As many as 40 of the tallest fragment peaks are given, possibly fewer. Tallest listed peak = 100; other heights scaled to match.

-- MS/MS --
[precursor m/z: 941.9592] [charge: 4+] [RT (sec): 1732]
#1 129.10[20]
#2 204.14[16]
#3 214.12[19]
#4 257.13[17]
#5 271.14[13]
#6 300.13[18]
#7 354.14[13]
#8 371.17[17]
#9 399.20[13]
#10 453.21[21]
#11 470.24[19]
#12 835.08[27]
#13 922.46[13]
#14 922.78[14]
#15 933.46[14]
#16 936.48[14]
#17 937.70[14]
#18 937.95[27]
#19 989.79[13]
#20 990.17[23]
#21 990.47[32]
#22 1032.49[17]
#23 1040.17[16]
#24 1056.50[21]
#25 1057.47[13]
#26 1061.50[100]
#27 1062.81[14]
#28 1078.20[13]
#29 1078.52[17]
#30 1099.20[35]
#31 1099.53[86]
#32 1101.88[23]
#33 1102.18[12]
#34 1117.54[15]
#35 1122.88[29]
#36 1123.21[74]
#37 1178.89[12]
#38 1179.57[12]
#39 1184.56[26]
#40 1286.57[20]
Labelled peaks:
- 204.14: y2 +GK
- 1057.47: y10
- 1286.57: y12 +TQ
- 835.08: y23³⁺
- 989.79: y27³⁺
- 1032.49: y28³⁺ +Q
- 1061.50: y29³⁺ +S
- 1099.20: y30³⁺ +I
- 1122.88: y31³⁺ +A
- 1184.56: y33³⁺ +GQ
- 214.12: b2 +VN
- 271.14: b3 +G
- 399.20: b4 +Q
- 470.24: b5 +A
- 937.95: b18²⁺
- 922.46: b26³⁺
- 129.10: y1-H2O
- 1179.57: y22-NH3²⁺
- 453.21: b5-NH3
- 937.70: parent-NH3⁴⁺
- 257.13: internal GQA
- 300.13: internal NGQ
- 371.17: internal NGQA
- 1099.53: y30³⁺ 13C
- 1123.21: y31³⁺ 13C
Peptide call: VNGQAISQSDFDQRVAASEALYKTQGM(+15.99)DFTSAQGK
Match confidence: 90%
Other possibilities: nothing close
Mods: oxidation on M27; Theoretical neutral mass: 3763.7748 Da; Precursor error: +8.7 ppm; Backbone bonds with an ion: 13 of 34; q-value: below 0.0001

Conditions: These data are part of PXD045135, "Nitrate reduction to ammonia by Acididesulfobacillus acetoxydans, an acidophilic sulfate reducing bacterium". Organism: Acididesulfobacillus acetoxydans. Experimental condition: strain: DSM 29876; material: cells; medium: anoxic basal medium with glycerol and yeast extract; time: mid-exponential phase; treatment: sulfate as electron acceptor (20 mM sulfate). Digestion protease: trypsin. Measured on Orbitrap Exploris 480 (HCD).